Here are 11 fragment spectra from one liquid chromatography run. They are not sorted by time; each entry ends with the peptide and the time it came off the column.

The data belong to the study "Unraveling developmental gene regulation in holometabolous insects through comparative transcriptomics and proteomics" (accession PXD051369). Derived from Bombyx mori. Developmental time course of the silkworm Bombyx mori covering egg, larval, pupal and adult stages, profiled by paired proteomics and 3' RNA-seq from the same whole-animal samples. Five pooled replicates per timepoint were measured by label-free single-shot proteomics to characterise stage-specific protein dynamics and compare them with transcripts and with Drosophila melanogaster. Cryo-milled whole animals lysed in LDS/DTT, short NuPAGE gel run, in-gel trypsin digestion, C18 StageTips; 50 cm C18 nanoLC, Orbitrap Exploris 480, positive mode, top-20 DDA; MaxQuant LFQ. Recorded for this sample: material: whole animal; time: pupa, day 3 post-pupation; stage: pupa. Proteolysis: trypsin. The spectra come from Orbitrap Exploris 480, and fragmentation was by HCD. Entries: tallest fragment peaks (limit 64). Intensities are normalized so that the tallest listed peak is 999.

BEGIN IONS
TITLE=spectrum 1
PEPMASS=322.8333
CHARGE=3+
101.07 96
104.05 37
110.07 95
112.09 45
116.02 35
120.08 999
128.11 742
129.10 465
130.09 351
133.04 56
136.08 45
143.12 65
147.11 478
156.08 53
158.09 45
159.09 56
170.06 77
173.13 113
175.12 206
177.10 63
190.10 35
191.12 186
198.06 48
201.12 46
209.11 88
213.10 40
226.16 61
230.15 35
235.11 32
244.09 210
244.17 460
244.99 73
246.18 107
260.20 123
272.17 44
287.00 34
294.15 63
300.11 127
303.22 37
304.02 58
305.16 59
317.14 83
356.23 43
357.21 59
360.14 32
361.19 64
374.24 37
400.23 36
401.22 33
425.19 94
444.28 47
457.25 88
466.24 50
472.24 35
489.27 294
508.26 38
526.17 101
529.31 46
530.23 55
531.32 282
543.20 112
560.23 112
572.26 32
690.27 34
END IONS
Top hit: C(cam)RQDFLK [0.99]
Annotation: 101.07 imm. Q, 112.09 imm. R-NH3, 120.08 imm. F, 129.10 y1-H2O, 130.09 y1-NH3, 133.04 a1, 147.11 y1, 260.20 y2, 300.11 b2-NH3, 317.14 b2, 543.20 b4-NH3, 560.23 b4, 690.27 b5-NH3
RT (min): 34.2

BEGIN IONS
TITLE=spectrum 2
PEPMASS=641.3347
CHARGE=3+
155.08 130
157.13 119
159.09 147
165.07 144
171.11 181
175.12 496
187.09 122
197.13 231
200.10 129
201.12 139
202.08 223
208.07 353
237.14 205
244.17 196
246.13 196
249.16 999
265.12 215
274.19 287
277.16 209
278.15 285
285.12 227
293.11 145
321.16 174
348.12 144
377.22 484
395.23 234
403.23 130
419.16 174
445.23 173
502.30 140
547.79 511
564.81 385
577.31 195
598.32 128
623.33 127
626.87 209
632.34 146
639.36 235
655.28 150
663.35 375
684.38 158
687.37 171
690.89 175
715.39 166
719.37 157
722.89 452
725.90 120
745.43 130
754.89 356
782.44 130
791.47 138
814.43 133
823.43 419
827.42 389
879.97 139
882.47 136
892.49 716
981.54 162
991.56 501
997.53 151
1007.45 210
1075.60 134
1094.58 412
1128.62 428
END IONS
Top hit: YLTDMAVHVTKPEVYR [0.99]
Annotation: 175.12 y1, 249.16 a2, 277.16 b2, 321.16 y2-NH3, 348.12 int(TDM), 419.16 int(TDMA), 564.81 y9++, 663.35 y5, 715.39 y12++, 814.43 y14-H2O++, 823.43 y14++, 879.97 y15++, 892.49 y7, 991.56 y8, 1128.62 y9
Likely also present: SGGFM(ox)QTTPGIGMHVEVR/3 at m/z 640.64, with 202.08 b3, 274.19 y2, 403.23 y3, 502.30 y4, 639.36 y5, 827.42 y7, 997.53 y9, 1094.58 y10
RT (min): 70.0

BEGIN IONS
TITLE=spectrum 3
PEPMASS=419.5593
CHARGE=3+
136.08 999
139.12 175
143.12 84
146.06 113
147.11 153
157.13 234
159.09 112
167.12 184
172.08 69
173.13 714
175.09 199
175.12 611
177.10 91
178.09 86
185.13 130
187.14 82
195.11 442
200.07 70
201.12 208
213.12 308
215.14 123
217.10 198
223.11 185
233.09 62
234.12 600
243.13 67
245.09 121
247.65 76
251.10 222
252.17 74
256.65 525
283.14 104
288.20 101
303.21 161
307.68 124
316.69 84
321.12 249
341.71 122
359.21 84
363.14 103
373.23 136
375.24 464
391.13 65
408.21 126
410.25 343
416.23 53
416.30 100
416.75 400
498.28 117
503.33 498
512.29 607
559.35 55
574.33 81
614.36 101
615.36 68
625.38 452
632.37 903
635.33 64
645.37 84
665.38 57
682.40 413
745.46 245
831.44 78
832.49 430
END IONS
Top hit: NFYSIESIKR [0.99]
Annotation: 136.08 imm. Y, 173.13 int(SI-CO), 175.12 y1, 201.12 int(SI), 215.14 int(IE-CO), 223.11 int(YS-CO), 233.09 int(YS-H2O), 234.12 a2, 243.13 int(IE), 245.09 b2-NH3, 251.10 int(YS), 252.17 y4++, 303.21 y2, 307.68 y5-H2O++, 316.69 y5++, 373.23 y6++, 416.30 y3, 416.75 y7++, 498.28 y8++, 503.33 y4, 614.36 y5-H2O, 632.37 y5, 745.46 y6, 832.49 y7
RT (min): 60.2

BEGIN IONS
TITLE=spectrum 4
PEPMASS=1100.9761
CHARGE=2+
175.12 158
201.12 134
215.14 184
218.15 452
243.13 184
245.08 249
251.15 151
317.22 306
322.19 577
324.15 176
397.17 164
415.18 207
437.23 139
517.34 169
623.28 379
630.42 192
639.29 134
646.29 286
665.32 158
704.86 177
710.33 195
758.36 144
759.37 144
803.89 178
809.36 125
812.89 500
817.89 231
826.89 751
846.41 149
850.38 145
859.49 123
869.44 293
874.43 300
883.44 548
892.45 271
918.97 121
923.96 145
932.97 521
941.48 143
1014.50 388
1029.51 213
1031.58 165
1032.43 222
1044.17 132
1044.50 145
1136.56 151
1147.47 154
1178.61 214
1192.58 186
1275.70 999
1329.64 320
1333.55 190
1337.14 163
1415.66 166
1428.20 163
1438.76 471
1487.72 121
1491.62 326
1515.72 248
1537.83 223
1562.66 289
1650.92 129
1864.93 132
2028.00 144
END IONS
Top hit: EIVC(cam)HASAWDFFDGEDFR [0.99]
Annotation: 175.12 y1, 215.14 a2, 243.13 b2, 322.19 y2, 623.28 y5, 639.29 b5, 710.33 b6, 1147.47 y9, 1333.55 y10, 1491.62 y12, 1562.66 y13
Likely also present: EDIGINLHHYHWHLVYPFTANDLSIVAK/3 at m/z 1101.57, with 218.15 y2, 245.08 b2, 317.22 y3, 415.18 b4, 517.34 y5, 630.42 y6, 859.49 y8, 892.45 b8, 1029.51 b9, 1031.58 y10, 1192.58 b10, 1275.70 y12, 1329.64 b11, 1438.76 y13, 1515.72 b12, 1537.83 y14, 1650.92 y15, 1864.93 b15, 2028.00 b16
RT (min): 104.7

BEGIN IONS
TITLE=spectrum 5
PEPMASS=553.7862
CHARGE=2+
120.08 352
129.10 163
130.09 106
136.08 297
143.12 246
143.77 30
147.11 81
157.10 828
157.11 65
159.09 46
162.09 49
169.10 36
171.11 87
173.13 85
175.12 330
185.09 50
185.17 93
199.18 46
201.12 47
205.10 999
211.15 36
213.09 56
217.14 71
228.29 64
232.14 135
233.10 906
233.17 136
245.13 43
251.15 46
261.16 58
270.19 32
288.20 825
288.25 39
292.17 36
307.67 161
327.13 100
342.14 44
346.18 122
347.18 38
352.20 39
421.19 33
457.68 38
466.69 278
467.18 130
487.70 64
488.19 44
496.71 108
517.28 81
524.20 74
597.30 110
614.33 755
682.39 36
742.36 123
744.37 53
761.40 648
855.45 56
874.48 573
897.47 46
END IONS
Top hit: TMIFPNDLR [0.99]
Annotation: 120.08 imm. F, 175.12 y1, 205.10 a2, 217.14 int(MI-CO), 233.10 b2, 233.17 int(IF-CO), 245.13 int(MI), 261.16 int(IF), 288.20 y2, 307.67 y5++, 327.13 int(PND), 346.18 b3, 517.28 y4, 597.30 y5-NH3, 614.33 y5, 744.37 y6-NH3, 761.40 y6, 874.48 y7
RT (min): 81.6

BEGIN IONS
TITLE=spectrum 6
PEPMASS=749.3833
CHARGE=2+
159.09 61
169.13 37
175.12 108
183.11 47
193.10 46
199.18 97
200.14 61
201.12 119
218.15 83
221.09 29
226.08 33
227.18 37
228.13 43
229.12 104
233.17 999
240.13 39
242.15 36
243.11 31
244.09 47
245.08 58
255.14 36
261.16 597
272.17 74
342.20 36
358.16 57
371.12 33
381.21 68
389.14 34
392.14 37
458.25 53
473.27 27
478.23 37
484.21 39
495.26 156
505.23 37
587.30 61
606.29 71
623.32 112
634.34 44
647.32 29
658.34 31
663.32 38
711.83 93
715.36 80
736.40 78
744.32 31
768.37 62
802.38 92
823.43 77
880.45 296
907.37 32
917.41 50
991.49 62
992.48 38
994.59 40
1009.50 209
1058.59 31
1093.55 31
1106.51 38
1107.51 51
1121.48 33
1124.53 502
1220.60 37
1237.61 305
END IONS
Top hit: FLIDEGSLQNYAK [0.99]
Annotation: 199.18 int(LI-CO), 200.14 y2-H2O, 201.12 y2-NH3, 218.15 y2, 227.18 int(LI), 229.12 int(ID), 233.17 a2, 242.15 int(LQ), 243.11 int(QN), 245.08 int(DE), 261.16 b2, 342.20 int(LID), 358.16 int(IDE), 381.21 y3, 478.23 y4-NH3, 495.26 y4, 606.29 y5-NH3, 623.32 y5, 736.40 y6, 823.43 y7, 880.45 y8, 991.49 y9-H2O, 992.48 y9-NH3, 1009.50 y9, 1106.51 y10-H2O, 1107.51 y10-H2O isotope, 1124.53 y10, 1237.61 y11
RT (min): 89.5

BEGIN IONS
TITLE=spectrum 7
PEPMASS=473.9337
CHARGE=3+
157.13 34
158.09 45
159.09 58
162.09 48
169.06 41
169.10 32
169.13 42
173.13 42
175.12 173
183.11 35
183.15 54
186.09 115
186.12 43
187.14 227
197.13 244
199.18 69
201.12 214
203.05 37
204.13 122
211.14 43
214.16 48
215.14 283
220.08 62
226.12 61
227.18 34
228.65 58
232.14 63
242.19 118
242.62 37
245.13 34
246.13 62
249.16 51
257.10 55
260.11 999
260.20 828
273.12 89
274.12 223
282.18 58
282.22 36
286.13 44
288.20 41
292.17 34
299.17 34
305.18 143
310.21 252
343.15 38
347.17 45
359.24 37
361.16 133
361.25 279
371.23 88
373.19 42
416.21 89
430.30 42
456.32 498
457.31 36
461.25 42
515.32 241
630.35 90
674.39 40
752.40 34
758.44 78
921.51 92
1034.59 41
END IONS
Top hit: SGQILYKDPLTGK [0.99]
Annotation: 186.12 y2-H2O, 201.12 y4-NH3++, 204.13 y2, 245.13 a3, 249.16 y5-H2O++, 273.12 b3, 305.18 y3, 461.25 y8++, 515.32 y5, 630.35 y6, 758.44 y7, 921.51 y8, 1034.59 y9
RT (min): 61.5

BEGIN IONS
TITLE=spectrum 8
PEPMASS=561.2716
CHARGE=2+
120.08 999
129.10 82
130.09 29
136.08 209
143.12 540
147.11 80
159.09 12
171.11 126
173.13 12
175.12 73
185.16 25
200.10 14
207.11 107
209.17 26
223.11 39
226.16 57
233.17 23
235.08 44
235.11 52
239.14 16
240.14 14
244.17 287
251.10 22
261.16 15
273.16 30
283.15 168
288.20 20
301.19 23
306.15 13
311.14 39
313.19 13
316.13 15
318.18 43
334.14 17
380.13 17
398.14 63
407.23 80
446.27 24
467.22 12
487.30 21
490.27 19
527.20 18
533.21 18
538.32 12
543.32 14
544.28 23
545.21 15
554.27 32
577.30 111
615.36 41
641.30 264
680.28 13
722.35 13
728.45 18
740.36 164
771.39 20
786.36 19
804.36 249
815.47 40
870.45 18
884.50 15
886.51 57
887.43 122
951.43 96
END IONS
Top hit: GLFYSM(ox)YPK [0.99]
Annotation: 120.08 imm. F, 129.10 y1-H2O, 130.09 y1-NH3, 136.08 imm. Y, 143.12 a2, 147.11 y1, 171.11 b2, 223.11 int(YS-CO), 226.16 y2-H2O, 233.17 int(LF-CO), 235.08 int(SM(ox)), 244.17 y2, 251.10 int(YS), 261.16 int(LF), 283.15 int(FY-CO), 311.14 int(FY), 318.18 b3, 380.13 int(YSM(ox)-H2O), 398.14 int(YSM(ox)), 407.23 y3, 467.22 y7-H2O++, 490.27 y4-CH4SO, 545.21 int(FYSM(ox)), 554.27 y4, 577.30 y5-CH4SO, 641.30 y5, 740.36 y6-CH4SO, 786.36 y6-H2O, 804.36 y6, 887.43 y7-CH4SO, 951.43 y7
RT (min): 70.0

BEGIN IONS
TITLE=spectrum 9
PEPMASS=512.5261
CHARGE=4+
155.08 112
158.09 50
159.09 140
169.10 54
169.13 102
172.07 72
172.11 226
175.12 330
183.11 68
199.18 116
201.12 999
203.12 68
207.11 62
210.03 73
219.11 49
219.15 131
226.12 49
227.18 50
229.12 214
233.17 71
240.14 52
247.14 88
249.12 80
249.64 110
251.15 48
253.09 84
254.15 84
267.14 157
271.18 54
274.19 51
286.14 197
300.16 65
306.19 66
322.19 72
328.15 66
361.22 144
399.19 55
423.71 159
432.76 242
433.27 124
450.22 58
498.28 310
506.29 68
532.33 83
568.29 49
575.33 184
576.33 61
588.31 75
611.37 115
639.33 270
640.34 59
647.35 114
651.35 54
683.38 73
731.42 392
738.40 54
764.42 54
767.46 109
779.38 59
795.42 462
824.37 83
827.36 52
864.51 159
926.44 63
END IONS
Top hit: NGLHDLEKEFPGVIHSVR [0.99]
Annotation: 158.09 y1-NH3, 172.07 b2, 175.12 y1, 249.64 y4++, 254.15 int(PGV), 274.19 y2, 306.19 y5++, 361.22 y3, 432.76 y8++, 498.28 y4, 506.29 y9++, 588.31 y15+++, 611.37 y5, 767.46 y7, 779.38 b7, 864.51 y8
RT (min): 82.2

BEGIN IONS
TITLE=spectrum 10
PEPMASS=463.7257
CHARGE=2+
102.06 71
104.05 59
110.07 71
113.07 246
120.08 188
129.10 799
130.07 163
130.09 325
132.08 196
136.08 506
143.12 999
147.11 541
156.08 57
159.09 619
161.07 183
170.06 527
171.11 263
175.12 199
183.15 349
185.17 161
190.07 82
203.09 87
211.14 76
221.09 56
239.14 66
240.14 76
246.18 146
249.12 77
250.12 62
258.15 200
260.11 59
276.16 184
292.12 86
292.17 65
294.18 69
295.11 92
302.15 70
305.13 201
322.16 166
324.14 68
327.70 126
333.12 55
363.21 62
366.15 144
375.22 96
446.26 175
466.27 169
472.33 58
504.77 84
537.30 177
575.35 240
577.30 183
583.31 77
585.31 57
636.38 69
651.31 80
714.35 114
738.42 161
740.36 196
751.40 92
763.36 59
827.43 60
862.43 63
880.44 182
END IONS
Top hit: WYMAVEK [0.99]
Annotation: 102.06 imm. E, 104.05 imm. M, 129.10 y1-H2O, 130.09 y1-NH3, 136.08 imm. Y, 147.11 y1, 159.09 imm. W, 258.15 y2-H2O, 276.16 y2, 302.15 int(MAV), 322.16 a2, 366.15 int(YMA), 375.22 y3, 446.26 y4, 577.30 y5, 740.36 y6
Likely also present: AVPLKEDVAGYVK/3 at m/z 463.60, with 171.11 b2, 246.18 y2, 466.27 y4, 537.30 y5, 751.40 y7, 880.44 y8
RT (min): 61.0

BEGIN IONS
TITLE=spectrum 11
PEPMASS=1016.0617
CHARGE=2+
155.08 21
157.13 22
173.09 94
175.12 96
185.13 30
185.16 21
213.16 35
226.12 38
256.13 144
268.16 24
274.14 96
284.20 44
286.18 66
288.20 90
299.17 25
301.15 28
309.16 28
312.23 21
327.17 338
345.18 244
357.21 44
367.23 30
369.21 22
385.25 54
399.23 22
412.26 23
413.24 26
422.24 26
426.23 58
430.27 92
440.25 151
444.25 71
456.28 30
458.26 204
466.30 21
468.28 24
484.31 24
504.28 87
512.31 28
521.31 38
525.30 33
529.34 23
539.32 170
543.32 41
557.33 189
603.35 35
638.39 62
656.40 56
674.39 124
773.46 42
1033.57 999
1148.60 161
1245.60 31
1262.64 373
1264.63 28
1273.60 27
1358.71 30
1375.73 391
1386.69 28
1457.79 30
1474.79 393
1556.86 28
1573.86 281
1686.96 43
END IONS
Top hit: TATAIVVLNDPYVAVSEIR [0.99]
Annotation: 155.08 b2-H2O, 157.13 int(AI-CO), 173.09 b2, 175.12 y1, 185.13 int(AI), 185.16 int(IV-CO), 213.16 int(IV), 256.13 b3-H2O, 268.16 int(TAI-H2O), 274.14 b3, 284.20 int(AIV), 286.18 int(TAI), 288.20 y2, 312.23 int(IVV), 327.17 b4-H2O, 345.18 b4, 385.25 int(TAIV), 430.27 a5, 440.25 b5-H2O, 458.26 b5, 504.28 y4, 529.34 a6, 539.32 b6-H2O, 557.33 b6, 603.35 y5, 638.39 b7-H2O, 656.40 b7, 674.39 y6, 773.46 y7, 1033.57 y9, 1148.60 y10, 1245.60 y11-NH3, 1262.64 y11, 1358.71 y12-NH3, 1375.73 y12, 1474.79 y13, 1573.86 y14, 1686.96 y15
RT (min): 109.0